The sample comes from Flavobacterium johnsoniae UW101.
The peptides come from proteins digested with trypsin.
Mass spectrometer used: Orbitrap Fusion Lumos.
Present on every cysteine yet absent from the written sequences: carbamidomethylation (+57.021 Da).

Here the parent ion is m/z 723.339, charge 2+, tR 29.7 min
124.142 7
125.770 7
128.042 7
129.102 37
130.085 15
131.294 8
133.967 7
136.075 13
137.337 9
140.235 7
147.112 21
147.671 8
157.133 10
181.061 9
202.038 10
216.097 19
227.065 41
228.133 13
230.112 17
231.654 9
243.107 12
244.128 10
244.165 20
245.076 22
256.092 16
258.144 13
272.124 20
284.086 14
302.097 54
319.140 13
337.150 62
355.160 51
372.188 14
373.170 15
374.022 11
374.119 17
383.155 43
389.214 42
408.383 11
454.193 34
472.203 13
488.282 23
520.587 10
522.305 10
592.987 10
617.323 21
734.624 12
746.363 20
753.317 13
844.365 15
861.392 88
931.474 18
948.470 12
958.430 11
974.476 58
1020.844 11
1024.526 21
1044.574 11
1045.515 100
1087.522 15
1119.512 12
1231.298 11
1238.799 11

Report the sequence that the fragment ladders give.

With a charge of 2+, the precursor at m/z 723.339 amounts to 1444.663 Da as a neutral molecule.

The y series is read from the C-terminus and starts from water plus a proton (19.018):
y1 147.112: +128.094 = K
y3 389.214: +242.102 = maybe N + Q; order not shown
y4 488.282: +99.068 = V
y5 617.323: +129.041 = E
y6 746.363: +129.040 = E
y7 861.392: +115.029 = D
y8 974.476: +113.084 = L/I
y9 1045.515: +71.039 = A
Step from the last y ion to MH+: 400.16 = a gap that this step does not resolve

b ladder (N-terminus first), start = proton (1.007):
b2 245.076: +244.069 = maybe D + E, or M(+15.99) + P; order not shown
b3 302.097: +57.021 = G
b5 472.203: +170.106 = maybe A + V, or G + L/I; order not shown

Across the two ladders, b 302.097 to the complement of y 1045.515: 99.07 = V

Together the steps give <gap 244.069>GVALDEEV<gap 242.102>K, with each open stretch written as its mass. I and L are not distinguished.

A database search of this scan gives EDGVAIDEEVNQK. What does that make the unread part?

ED accounts for the 244.069 gap (calc. 244.070).
NQ accounts for the 242.102 gap (calc. 242.102).
Calculated mass 1444.668 Da; observed 1444.663 Da.

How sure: 99%
Interpreted peaks:
* 129.102 = y1-H2O
* 130.085 = y1-NH3
* 147.112 = y1
* 227.065 = b2-H2O
* 228.133 = int(GVA)
* 243.107 = int(NQ)
* 245.076 = b2
* 258.144 = y2-NH3
* 272.124 = int(DGV)
* 284.086 = b3-H2O
* 302.097 = b3
* 372.188 = y3-NH3
* 374.119 = int(DEE)
* 383.155 = b4-H2O
* 389.214 = y3
* 454.193 = b5-H2O
* 472.203 = b5
* 488.282 = y4
* 617.323 = y5
* 746.363 = y6
* 844.365 = y7-NH3
* 861.392 = y7
* 974.476 = y8
* 1045.515 = y9